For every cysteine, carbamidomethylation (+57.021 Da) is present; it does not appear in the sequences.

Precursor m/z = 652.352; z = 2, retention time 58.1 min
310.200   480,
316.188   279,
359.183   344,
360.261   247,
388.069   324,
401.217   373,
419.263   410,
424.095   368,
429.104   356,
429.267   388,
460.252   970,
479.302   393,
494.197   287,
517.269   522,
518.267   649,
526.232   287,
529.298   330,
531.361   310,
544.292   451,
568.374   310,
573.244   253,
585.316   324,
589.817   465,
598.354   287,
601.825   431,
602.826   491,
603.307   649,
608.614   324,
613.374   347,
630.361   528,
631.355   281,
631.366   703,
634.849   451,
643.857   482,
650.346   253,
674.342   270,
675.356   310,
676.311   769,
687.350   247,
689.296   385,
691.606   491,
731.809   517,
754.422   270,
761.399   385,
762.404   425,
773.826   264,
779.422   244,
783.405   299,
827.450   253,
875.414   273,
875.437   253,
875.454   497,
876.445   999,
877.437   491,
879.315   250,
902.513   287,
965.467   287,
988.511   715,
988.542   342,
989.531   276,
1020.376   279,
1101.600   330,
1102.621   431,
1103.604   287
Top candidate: TTLLNMIGGLDR - near certain, 99%
Monoisotopic mass: 1302.6966 Da
Explained intensity: 20%
Observed mass: 1302.689 Da
Order not fixed by the main ion series: G9-R12
Peak labels: 316.19 is b3 | 429.27 is b4 | 460.25 is y4 | 517.27 is y5 | 601.83 is y11^2+ | 630.36 is y6 | 674.34 is b6 | 761.40 is y7 | 875.44 is y8 | 988.51 is y9 | 1101.60 is y10

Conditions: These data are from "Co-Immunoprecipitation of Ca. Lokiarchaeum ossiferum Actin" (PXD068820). Biological source: Candidatus Lokiarchaeum ossiferum. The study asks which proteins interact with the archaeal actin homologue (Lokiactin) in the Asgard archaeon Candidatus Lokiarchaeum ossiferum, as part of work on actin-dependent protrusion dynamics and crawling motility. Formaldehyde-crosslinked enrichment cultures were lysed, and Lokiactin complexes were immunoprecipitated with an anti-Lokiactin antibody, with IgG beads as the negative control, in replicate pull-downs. Sample details: material: formaldehyde-crosslinked cell lysate; treatment: anti-Lokiactin antibody pull-down; extract: immunoprecipitation, on-bead digest. Proteins were subjected to digestion with trypsin. MS used: timsTOF HT.